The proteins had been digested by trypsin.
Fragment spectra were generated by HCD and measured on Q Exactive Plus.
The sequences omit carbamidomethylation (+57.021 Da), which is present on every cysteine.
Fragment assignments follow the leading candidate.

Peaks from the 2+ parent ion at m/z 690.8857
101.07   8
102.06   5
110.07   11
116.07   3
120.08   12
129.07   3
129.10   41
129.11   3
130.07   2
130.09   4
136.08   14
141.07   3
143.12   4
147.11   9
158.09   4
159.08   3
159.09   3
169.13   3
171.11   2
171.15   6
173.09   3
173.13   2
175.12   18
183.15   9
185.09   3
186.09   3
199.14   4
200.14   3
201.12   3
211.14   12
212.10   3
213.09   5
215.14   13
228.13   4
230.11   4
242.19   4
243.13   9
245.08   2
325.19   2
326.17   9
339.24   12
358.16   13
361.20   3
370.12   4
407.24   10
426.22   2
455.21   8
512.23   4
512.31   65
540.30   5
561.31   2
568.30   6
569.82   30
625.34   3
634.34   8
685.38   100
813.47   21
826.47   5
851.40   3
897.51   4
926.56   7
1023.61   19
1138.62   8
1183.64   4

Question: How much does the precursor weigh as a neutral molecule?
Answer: Using (m/z − 1.00728) × 2, the mass is 1379.757 Da.

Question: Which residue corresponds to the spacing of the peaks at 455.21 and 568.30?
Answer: The distance between the peaks is 113.09, which fits the residue mass of leucine or isoleucine (L/I), 113.08.

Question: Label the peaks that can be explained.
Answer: {"175.12": "y1", "361.20": "y2", "685.38": "y5", "813.47": "y6", "407.24": "y6++", "926.56": "y7", "1023.61": "y8", "512.31": "y8++", "1138.62": "y9", "569.82": "y9++", "634.34": "y10++", "243.13": "b2", "358.16": "b3", "455.21": "b4", "568.30": "b5", "158.09": "y1-NH3", "561.31": "y9-NH3++", "625.34": "y10-H2O++", "215.14": "a2", "540.30": "a5", "183.15": "int. PL-CO", "185.09": "int. DP-CO", "200.14": "int. VQ-CO", "211.14": "int. PL", "213.09": "int. DP", "228.13": "int. VQ", "242.19": "int. LK", "245.08": "int. ED", "325.19": "int. PVQ", "326.17": "int. DPL", "339.24": "int. PLK", "101.07": "immonium Q", "102.06": "immonium E", "159.09": "immonium W"}

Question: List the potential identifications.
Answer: LEDPLKPVQWR, probability 99%